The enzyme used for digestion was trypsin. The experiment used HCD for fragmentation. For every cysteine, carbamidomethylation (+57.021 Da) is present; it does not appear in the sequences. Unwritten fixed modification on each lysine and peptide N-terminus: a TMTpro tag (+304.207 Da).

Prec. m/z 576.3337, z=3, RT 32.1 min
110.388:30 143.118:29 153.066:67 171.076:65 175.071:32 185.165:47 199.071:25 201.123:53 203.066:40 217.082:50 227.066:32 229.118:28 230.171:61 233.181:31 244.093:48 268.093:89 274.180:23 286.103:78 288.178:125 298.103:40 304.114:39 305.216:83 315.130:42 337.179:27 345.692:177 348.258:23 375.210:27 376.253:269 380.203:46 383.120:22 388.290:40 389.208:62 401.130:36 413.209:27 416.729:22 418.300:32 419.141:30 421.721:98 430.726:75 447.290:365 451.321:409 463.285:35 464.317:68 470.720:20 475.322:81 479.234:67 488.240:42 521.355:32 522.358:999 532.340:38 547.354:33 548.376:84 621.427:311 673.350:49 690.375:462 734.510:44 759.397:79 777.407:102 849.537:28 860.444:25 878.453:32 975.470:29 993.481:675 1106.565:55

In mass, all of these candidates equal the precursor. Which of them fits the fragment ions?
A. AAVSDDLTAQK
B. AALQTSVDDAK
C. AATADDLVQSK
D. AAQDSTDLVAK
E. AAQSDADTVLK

It's D: AAQDSTDLVAK. Totals of matched b and y ions: 3 for A, 4 for B, 3 for C, 12 for D and 4 for E.

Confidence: 99%
Fragment ions: y1 = 451.321; y2 = 522.358; y3 = 621.427; y4 = 734.510; y5 = 849.537; b1 = 376.253; b2 = 447.290; b4 = 690.375; b5 = 777.407; b6 = 878.453; b7 = 993.481; b8 = 1106.565; b4-17 = 673.350; b5-18 = 759.397; b6-18 = 860.444; b7-18 = 975.470; a1 = 348.258; a3 = 547.354; int. DS-28 = 175.071; int. TD-18 = 199.071; int. DL-28 = 201.123; int. DS = 203.066; int. TD = 217.082; int. DL = 229.118; int. QD = 244.093; int. DST-18 = 286.103; int. DST = 304.114; int. AQD = 315.130; int. DSTD = 419.141; cleaved tag = 305.216